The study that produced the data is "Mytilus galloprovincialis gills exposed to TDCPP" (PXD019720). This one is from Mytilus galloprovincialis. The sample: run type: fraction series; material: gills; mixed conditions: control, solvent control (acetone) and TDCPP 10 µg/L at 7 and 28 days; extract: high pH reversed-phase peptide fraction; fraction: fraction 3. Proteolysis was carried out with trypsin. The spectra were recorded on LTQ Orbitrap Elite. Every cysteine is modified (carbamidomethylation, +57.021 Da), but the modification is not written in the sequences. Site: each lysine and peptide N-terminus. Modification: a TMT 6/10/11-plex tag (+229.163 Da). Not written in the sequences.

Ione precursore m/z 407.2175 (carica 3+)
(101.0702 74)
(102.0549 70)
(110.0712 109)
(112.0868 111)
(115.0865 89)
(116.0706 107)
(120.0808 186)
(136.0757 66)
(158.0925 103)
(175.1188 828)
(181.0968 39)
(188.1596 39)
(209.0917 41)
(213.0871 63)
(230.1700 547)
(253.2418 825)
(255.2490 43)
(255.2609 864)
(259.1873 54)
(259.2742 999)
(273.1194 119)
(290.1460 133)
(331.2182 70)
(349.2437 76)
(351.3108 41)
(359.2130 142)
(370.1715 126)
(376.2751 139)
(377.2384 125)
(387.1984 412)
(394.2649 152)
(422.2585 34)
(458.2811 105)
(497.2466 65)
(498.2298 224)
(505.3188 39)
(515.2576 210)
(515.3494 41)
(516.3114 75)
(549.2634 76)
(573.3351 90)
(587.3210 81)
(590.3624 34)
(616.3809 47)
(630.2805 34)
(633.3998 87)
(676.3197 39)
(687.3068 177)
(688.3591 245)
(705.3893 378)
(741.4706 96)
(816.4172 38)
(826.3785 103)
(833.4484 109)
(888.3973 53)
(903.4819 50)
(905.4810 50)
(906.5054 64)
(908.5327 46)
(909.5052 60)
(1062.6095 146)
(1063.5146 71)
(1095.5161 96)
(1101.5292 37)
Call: FRGDQPDR (very strong, 99%)
Modifications: only the fixed ones
Molecular formula: C49[13C]4H83N16[15N]O16
Precursor mass error: -0.1 ppm
Matched intensity: 47%
Bonds covered: 7 of 7
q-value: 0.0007
Precursor neutral mass: 1218.631 Da
Fragment annotation:
* 175.12 = y1
* 230.17 = intact tag
* 387.20 = y3
* 705.39 = b4
* 688.36 = b4-NH3
* 498.23 = y4-NH3
* 515.26 = y4
* 120.08 = F immonium
* 687.31 = y6
* 290.15 = y2
* 370.17 = y3-NH3
* 377.24 = b1
* 273.12 = y2-NH3
* 112.09 = R-NH3 immonium
* 833.45 = b5
* 158.09 = y1-NH3
* 826.38 = y7-NH3
* 573.34 = b3-NH3
* 349.24 = a1
* 516.31 = b2-NH3
* 101.07 = Q immonium
* 497.25 = y4-H2O
* 816.42 = b5-NH3
* 590.36 = b3
* 630.28 = y5